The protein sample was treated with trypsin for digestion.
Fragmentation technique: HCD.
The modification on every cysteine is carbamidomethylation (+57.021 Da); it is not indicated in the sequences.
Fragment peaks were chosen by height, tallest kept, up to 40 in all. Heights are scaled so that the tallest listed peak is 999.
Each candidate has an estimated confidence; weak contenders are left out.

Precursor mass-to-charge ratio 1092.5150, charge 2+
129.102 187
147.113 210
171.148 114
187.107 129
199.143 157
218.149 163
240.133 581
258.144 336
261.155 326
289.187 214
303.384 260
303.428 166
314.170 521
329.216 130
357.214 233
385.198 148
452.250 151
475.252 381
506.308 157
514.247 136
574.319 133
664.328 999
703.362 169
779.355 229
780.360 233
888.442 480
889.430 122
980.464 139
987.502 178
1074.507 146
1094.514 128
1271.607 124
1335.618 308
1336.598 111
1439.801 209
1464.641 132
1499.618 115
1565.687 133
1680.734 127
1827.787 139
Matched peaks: y(1) +K at 147.113, y(2) +N at 261.155, y(4) +DV at 475.252, y(5) +V at 574.319, y(6) +E at 703.362, y(8) +GQ at 888.442, y(9) +V at 987.502, y(12) +SNM[+15.9949] at 1335.618, y(13) +E at 1464.641, y(14) +T at 1565.687, y(15) +D at 1680.734, y(16) +F at 1827.787, b(3) +GTV at 258.144, b(4) +V at 357.214, y(1)-H2O at 129.102, b(3)-H2O at 240.133, a(4) at 329.216
Putative peptide: GTVVFDTESNM[+15.9949]VGQEVDVNK
Confidence: 99%
Alternative assignments: none
Chemical formula: C91H146N24O36S | Mass error: +4.7 ppm | Explained intensity: 46% | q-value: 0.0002 | Order not fixed by the main ion series: G1-V3, S9-M11, G13-Q14, D17-V18
Likely interfering peptide: VVDVAEAEM[+15.9949]ENSLDPDYAAK [z=2] - b(2) at 199.143, y(2) at 218.149, y(3) at 289.187, b(3) at 314.170, y(4) at 452.250, y(6) at 664.328, y(7) at 779.355